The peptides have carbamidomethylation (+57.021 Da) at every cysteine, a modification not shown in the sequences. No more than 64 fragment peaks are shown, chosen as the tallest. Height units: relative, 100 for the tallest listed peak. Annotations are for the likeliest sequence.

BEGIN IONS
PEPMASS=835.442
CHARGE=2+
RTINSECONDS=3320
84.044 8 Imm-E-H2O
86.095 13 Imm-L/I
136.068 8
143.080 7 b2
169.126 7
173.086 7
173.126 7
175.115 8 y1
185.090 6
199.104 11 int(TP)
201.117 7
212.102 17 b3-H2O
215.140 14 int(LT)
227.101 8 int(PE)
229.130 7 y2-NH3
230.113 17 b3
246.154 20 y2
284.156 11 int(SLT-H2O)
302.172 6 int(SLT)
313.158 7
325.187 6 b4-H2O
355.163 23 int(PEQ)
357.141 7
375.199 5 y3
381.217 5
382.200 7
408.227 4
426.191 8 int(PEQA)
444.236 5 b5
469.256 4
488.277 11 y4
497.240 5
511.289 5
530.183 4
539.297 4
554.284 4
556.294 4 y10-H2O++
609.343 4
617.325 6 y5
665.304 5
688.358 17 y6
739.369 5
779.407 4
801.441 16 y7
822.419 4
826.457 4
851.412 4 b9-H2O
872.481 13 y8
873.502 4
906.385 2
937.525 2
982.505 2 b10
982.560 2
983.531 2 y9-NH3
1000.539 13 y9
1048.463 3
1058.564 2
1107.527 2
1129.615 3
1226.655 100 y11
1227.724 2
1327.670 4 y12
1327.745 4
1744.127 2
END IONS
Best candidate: AASLTPEQALAELEAR (confidence 99%)
Modifications: none; Molecular formula: C71H120N20O26; Theoretical neutral mass: 1668.8683 Da; Order taken from the database: P6-E7

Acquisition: Protein digestion was performed with trypsin.